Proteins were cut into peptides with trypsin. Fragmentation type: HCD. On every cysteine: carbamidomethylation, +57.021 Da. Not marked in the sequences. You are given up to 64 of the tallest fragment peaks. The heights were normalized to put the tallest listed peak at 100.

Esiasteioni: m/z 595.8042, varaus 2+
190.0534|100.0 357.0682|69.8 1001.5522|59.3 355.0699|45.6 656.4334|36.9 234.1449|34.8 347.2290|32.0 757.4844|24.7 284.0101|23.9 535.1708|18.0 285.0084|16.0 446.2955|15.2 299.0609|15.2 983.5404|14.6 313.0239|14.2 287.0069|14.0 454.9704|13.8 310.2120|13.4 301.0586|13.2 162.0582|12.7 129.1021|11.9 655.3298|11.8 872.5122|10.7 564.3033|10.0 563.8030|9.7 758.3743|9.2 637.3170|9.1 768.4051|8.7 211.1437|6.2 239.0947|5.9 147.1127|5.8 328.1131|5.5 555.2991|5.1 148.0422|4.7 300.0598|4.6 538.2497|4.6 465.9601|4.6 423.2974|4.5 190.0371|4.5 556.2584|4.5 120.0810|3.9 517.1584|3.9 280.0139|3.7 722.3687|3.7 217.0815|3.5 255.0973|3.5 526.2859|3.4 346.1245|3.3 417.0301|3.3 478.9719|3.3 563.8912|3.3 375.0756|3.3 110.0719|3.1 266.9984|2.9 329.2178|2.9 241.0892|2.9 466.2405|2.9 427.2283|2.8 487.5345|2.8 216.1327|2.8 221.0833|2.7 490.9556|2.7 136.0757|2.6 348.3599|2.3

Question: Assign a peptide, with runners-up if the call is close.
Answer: [Acetyl]-M[Oxidation]EDTPLVISK
Confidence in the match: 0.99

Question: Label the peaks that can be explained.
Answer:
129.1021 y1-18
147.1127 y1
162.0582 a1
190.0534 b1
211.1437 internal PL
216.1327 y2-18
217.0815 internal DT
234.1449 y2
255.0973 b2-64
310.2120 internal PLV
328.1131 internal EDT-18
329.2178 y3-18
346.1245 internal EDT
347.2290 y3
423.2974 internal PLVI
446.2955 y4
517.1584 b4-18
535.1708 b4
563.8030 p-64^2+
564.3033 p-64^2+ 13C
656.4334 y6
757.4844 y7
872.5122 y8
983.5404 y9-18
1001.5522 y9

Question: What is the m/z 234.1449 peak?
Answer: The annotation at m/z 234.1449 is y2, which stands for the last 2 residues (SK), charge 1+.

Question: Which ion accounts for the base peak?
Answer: You are looking at b1 at m/z 190.0534, which corresponds to the first residue (M), charge 1+.

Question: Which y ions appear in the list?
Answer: y1, y2, y3, y4, y6, y7, y8 and y9.